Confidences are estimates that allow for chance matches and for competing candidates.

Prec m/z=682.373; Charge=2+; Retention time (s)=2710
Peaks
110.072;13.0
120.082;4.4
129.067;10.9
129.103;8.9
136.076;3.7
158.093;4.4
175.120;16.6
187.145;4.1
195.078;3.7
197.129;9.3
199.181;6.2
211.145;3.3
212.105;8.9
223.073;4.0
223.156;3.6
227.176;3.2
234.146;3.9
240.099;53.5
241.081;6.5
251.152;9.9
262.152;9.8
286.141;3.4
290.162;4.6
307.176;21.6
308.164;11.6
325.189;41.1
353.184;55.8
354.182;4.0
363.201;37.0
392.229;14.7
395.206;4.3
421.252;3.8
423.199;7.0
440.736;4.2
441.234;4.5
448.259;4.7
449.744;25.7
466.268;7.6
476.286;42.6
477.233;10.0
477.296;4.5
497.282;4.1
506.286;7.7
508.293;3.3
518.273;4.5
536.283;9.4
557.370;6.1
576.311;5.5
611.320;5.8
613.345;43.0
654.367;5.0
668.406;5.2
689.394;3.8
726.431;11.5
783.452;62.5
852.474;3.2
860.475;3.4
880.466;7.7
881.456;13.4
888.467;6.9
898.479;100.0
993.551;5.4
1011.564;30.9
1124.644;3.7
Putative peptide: (pyro)-QQILDGLHLTSR
Confidence: 99%
Theoretical neutral mass: 1362.7256 Da
Source protein: Inhibin beta E chain (INHBE, P58166)
Position in protein: 49-60
Protein's organism: Homo sapiens
Observed mass: 1362.731 Da
Peaks accounted for:
- y8, 898.479
- y7, 783.452
- b3, 353.184
- b2, 240.099
- y5, 613.345
- y4, 476.286
- a3, 325.189
- y3, 363.201
- y9, 1011.564
- y8^2+, 449.744
- y1, 175.120
- y7^2+, 392.229
- y8-NH3, 881.456
- Imm-H, 110.072
- y6, 726.431
- LH internal, 251.152
- y2, 262.152
- a2, 212.105
- y8-H2O, 880.466
- y9^2+, 506.286
- b4, 466.268
- DGLH internal, 423.199
- b8, 888.467
- IL-CO internal, 199.181
- y9-H2O, 993.551
- b4-H2O, 448.259
- y8-NH3^2+, 441.234
- y1-NH3, 158.093
- y8-H2O^2+, 440.736
- y9-H2O^2+, 497.282
- b2-NH3, 223.073
- y10, 1124.644
- LH-CO internal, 223.156
- LDG internal, 286.141
- IL internal, 227.176

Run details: organism=Homo sapiens. Protease for the digest: trypsin. MS/MS fragmentation: HCD.